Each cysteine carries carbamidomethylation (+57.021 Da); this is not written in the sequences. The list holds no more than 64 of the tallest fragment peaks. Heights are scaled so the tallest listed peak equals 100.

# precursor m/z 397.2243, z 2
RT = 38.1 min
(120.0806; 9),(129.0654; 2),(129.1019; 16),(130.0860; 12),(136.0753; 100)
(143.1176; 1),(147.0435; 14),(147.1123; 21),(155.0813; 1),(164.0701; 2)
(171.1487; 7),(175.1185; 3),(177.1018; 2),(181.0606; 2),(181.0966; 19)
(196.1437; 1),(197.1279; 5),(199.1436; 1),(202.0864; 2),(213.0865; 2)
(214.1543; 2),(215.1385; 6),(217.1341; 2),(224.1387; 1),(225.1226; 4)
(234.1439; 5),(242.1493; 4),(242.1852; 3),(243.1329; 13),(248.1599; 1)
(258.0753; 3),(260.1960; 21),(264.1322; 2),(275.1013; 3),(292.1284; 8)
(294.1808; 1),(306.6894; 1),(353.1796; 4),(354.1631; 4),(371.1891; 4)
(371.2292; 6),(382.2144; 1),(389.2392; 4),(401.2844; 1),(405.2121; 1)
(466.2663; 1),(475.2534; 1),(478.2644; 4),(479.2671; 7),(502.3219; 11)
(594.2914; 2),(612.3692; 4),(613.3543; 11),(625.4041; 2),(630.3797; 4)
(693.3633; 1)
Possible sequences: {"YAGIEIK": "more likely than not", "YAGLLEK": "less likely"}
More than one peptide fits the precursor and some of the fragments.
Observed mass: 792.434 Da
Assignments (best match): 147.1123 is y1; 260.1960 is y2; 389.2392 is y3; 502.3219 is y4; 630.3797 is y6; 292.1284 is b3; 405.2121 is b4; 129.1019 is y1-H2O; 130.0860 is y1-NH3; 242.1852 is y2-H2O; 371.2292 is y3-H2O; 612.3692 is y6-H2O; 613.3543 is y6-NH3; 306.6894 is y6-H2O^2; 264.1322 is a3; 129.0654 is internal-AG; 215.1385 is internal-IE-CO; 225.1226 is internal-IE-H2O; 242.1493 is internal-AGI; 243.1329 is internal-IE; 371.1891 is internal-AGIE; 136.0753 is Y immonium

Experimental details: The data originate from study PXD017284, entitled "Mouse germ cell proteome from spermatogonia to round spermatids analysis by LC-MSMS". Taxonomy: Mus musculus. The sample: material: male germ cells; fraction: fraction 2. Proteins were digested with trypsin. Measured on Q Exactive HF (HCD).